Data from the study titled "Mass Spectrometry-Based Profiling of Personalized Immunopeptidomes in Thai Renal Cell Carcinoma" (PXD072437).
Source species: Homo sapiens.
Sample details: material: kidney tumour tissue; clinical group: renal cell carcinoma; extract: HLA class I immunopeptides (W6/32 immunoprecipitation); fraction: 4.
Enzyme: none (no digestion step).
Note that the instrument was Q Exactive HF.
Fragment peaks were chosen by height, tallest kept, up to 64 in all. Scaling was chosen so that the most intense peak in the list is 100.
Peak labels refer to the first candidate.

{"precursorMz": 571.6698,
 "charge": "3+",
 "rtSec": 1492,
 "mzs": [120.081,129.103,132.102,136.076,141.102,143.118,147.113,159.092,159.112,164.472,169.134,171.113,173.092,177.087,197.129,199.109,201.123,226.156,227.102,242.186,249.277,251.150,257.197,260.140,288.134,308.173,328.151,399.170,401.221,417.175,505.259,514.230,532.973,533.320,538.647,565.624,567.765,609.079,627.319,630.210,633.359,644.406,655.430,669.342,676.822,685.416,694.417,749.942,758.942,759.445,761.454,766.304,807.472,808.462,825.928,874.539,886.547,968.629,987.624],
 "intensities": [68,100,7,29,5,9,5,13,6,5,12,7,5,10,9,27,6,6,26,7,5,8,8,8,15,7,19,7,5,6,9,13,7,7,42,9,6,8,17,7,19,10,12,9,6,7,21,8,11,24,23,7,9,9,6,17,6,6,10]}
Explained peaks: 159.09 is immonium W; 169.13 is a2; 177.09 is y2; 197.13 is b2; 308.17 is y6-H2O²⁺; 328.15 is int(PET); 399.17 is int(ETW-H2O); 401.22 is int(TWI); 417.18 is int(ETW); 505.26 is y5; 514.23 is int(PETW); 538.65 is y14³⁺; 627.32 is int(PETWI); 633.36 is y6; 685.42 is y12-H2O²⁺; 694.42 is y12²⁺; 749.94 is y13-H2O²⁺; 758.94 is y13²⁺; 761.45 is y7; 807.47 is y14²⁺; 874.54 is y8; 987.62 is y9
Possible identities: {"VPETWIILKKKAETG": "99%"}
Modified residues: none
Formula: C80H133N19O22
Monoisotopic mass: 1711.9873 Da
Precursor mass error: +0.2 ppm
Intensity explained: 37%
Bonds covered: 9 of 14
Observed mass: 1711.988 Da
Order taken from the database: T4-I6, K11-E13, T14-G15